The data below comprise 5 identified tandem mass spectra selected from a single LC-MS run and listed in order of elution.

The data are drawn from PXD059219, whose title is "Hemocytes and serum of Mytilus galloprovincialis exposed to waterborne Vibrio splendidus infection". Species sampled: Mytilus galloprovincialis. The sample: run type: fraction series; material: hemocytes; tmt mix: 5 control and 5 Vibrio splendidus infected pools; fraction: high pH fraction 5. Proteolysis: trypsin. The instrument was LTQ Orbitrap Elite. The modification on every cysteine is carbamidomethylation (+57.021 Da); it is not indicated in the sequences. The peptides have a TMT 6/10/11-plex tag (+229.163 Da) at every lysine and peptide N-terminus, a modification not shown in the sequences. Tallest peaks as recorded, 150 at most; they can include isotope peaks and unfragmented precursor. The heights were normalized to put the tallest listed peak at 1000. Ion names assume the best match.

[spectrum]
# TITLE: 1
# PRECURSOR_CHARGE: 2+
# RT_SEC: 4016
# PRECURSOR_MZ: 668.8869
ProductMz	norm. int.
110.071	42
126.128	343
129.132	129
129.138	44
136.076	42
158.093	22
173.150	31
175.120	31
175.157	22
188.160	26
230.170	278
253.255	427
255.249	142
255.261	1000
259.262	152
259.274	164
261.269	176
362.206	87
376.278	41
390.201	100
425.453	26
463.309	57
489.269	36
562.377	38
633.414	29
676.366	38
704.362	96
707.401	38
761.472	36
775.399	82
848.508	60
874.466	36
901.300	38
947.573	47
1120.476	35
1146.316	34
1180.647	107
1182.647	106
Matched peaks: reporter = 126.128; reporter = 129.132; reporter = 129.138; cleaved tag = 230.170; a1 = 362.206; y1 = 376.278; b1 = 390.201; y2 = 463.309; b2 = 489.269; y3 = 562.377; y4 = 633.414; a5 = 676.366; b5 = 704.362; y6 = 761.472; b6 = 775.399; y7 = 848.508; b7 = 874.466; y8 = 947.573
Possible identities:
#1 CVSGAAVSK (prob. 0.99)
Molecular formula: C51[13C]8H103N13[15N]2O17S; Error: +0.5 ppm; Share of listed intensity explained: 37%; Bond coverage: 7 of 8; Taxon: Mytilus galloprovincialis; Neutral mass: 1335.759 Da; Residues the ladder does not order: G4-A5

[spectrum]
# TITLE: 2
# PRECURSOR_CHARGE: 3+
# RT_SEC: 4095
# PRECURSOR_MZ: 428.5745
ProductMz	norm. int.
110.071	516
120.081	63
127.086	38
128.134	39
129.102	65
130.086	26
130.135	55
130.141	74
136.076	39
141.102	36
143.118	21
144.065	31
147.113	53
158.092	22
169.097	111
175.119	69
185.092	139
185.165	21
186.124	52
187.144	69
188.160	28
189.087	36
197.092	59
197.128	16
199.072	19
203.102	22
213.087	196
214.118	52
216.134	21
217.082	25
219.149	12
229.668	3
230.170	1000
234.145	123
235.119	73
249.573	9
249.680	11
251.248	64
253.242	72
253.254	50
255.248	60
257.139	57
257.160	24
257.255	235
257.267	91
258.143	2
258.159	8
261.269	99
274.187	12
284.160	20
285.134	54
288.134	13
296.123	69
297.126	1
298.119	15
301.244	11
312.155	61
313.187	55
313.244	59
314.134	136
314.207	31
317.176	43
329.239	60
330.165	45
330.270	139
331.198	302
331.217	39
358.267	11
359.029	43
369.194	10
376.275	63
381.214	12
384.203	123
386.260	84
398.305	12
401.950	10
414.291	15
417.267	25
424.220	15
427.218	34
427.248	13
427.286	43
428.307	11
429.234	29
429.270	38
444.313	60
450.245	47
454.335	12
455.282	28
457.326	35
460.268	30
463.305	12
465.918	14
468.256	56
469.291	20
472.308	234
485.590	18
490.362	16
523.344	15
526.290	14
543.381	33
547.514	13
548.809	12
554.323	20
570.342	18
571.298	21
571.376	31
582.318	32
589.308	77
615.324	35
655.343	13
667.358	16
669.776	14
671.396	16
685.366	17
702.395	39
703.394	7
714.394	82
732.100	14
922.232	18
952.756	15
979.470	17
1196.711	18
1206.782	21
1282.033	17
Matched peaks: imm H = 110.071; reporter = 128.134; reporter = 130.135; reporter = 130.141; y1-NH3 = 158.092; y1 = 175.119; cleaved tag = 230.170; y2-NH3 = 257.160; y2 = 274.187; b1 = 331.217; a2 = 417.267; y3 = 460.268; a3 = 554.323; y4-H2O = 571.298; b3 = 582.318; y4 = 589.308; y5-NH3 = 685.366; y5 = 702.395; y5 isotope = 703.394
Possible identities:
#1 TNHIEWVR (prob. 0.90)
Molecular formula: C55[13C]4H91N16[15N]O15; Error: +2.5 ppm; Share of listed intensity explained: 30%; Bond coverage: 6 of 7; Taxon: Mytilus galloprovincialis; Neutral mass: 1282.702 Da; Residues the ladder does not order: N2-H3

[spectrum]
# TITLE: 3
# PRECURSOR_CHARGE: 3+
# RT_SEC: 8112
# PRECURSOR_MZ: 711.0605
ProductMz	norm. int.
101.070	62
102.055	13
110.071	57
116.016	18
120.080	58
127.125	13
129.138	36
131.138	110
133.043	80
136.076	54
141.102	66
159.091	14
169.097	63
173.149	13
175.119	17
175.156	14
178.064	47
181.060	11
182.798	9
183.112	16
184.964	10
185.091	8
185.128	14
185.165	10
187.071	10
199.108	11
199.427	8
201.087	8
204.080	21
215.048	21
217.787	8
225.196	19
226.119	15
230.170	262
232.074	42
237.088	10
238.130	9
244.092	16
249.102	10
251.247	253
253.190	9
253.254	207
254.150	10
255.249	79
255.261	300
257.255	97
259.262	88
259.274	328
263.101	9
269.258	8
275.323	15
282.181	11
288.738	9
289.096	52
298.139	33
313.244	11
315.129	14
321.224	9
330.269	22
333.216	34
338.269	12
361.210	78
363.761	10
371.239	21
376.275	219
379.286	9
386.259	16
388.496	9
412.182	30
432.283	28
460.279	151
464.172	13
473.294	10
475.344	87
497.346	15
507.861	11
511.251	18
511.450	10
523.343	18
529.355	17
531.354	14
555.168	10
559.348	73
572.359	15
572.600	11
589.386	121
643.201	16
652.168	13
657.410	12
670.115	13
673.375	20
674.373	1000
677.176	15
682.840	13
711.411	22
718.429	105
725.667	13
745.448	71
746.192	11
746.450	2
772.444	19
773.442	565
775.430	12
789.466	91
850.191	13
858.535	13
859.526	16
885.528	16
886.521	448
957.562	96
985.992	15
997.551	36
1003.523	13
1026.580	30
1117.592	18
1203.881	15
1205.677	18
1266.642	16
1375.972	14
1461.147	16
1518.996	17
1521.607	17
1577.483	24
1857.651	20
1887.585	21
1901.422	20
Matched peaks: imm Q = 101.070; imm E = 102.055; reporter = 127.125; reporter = 129.138; reporter = 131.138; imm C(cam) = 133.043; int(PA-CO) = 141.102; int(PA) = 169.097; int(IA) = 185.128; int(AE) = 201.087; int(AC-CO) = 204.080; int(QP) = 226.119; cleaved tag = 230.170; int(AC) = 232.074; int(EN) = 244.092; int(CQ) = 289.096; int(PAE) = 298.139; int(AEN) = 315.129; a1 = 333.216; b1 = 361.210; y1 = 376.275; int(PAEN) = 412.182; a2 = 432.283; b2 = 460.279; y2 = 475.344; int(PAENV) = 511.251; a3 = 531.354; b3 = 559.348; y3-NH3 = 572.359; y3 = 589.386; b4 = 674.373; y4 = 718.429; a5 = 745.448; a5 isotope = 746.450; y5-NH3 = 772.444; b5 = 773.442; y5 = 789.466; a6 = 858.535; b6 = 886.521; b7 = 957.562; y7-NH3 = 997.551; b8 = 1117.592
Possible identities:
#1 MVVDVIACQPAENVK (prob. 0.99)
Molecular formula: C87[13C]8H161N21[15N]2O27S2; Error: +0.7 ppm; Share of listed intensity explained: 62%; Bond coverage: 13 of 14; Taxon: Mytilus galloprovincialis; Neutral mass: 2130.160 Da; Residues the ladder does not order: Q9-P10

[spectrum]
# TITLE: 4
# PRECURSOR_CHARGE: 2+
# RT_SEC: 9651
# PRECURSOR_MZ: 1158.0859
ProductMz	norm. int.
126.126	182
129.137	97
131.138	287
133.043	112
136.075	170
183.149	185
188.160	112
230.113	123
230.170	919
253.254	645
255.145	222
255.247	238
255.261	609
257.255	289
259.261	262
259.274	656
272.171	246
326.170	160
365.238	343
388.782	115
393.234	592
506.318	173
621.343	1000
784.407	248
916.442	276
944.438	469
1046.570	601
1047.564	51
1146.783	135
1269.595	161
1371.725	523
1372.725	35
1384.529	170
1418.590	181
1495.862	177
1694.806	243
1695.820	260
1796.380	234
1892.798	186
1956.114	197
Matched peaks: reporter = 126.126; reporter = 129.137; reporter = 131.138; imm C(cam) = 133.043; imm Y = 136.075; int(TQ) = 230.113; cleaved tag = 230.170; y2-NH3 = 255.145; y2 = 272.171; int(PID) = 326.170; a1 = 365.238; b1 = 393.234; b2 = 506.318; b3 = 621.343; b4 = 784.407; a5 = 916.442; b5 = 944.438; y9 = 1046.570; y9 isotope = 1047.564; b8 = 1269.595; y12 = 1371.725; y12 isotope = 1372.725
Possible identities:
#1 YIDYCPIDTQTSLMLPR (prob. 0.90)
Molecular formula: C100[13C]4H164N23[15N]O31S2; Error: +1.4 ppm; Share of listed intensity explained: 59%; Bond coverage: 7 of 16; Taxon: Mytilus galloprovincialis; Neutral mass: 2314.157 Da; Residues the ladder does not order: P6-D8, T9-L15, P16-R17

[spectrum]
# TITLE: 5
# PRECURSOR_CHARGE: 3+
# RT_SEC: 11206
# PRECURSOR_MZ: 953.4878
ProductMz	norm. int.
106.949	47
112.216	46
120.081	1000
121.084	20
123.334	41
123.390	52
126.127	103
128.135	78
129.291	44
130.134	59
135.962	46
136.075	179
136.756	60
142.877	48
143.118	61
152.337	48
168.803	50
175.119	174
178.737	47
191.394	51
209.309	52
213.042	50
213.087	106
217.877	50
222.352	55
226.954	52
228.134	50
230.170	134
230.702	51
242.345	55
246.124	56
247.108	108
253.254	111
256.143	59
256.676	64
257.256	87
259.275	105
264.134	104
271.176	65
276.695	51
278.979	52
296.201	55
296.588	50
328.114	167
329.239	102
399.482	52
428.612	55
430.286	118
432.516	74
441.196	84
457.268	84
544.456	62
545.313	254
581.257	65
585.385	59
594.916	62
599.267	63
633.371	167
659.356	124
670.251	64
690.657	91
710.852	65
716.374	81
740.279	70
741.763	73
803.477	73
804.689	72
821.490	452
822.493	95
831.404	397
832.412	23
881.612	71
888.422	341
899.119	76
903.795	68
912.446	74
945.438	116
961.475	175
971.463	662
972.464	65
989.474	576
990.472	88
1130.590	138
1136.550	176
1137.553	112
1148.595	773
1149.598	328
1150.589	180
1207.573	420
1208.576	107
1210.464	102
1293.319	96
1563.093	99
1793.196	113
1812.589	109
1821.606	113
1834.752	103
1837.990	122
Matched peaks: imm F = 120.081; imm F isotope = 121.084; reporter = 126.127; reporter = 128.135; reporter = 130.134; imm Y = 136.075; y1 = 175.119; int(PD) = 213.087; int(VQ) = 228.134; cleaved tag = 230.170; y2-NH3 = 271.176; int(PDD) = 328.114; b1 = 329.239; b2 = 430.286; int(IPDD) = 441.196; b3 = 545.313; int(PDDLGT) = 599.267; y5-H2O = 633.371; b4 = 659.356; b5 = 716.374; y7-H2O = 803.477; y7 = 821.490; y7 isotope = 822.493; b6 = 831.404; b6 isotope = 832.412; b7 = 888.422; a8 = 961.475; b8-H2O = 971.463; b8-H2O isotope = 972.464; b8 = 989.474; b8 isotope = 990.472; y10-H2O = 1130.590; b9 = 1136.550; b9 isotope = 1137.553; y10 = 1148.595; y10 isotope = 1149.598; b10 = 1207.573; b10 isotope = 1208.576
Possible identities:
#1 VTDNGDGTFAVQYIPDDLGTYVLR (prob. 0.99)
Molecular formula: C125[13C]4H197N30[15N]O42; Error: +2.8 ppm; Share of listed intensity explained: 65%; Bond coverage: 13 of 23; Taxon: Mytilus galloprovincialis; Neutral mass: 2857.442 Da; Residues the ladder does not order: V11-I14, P15-D17, L18-L23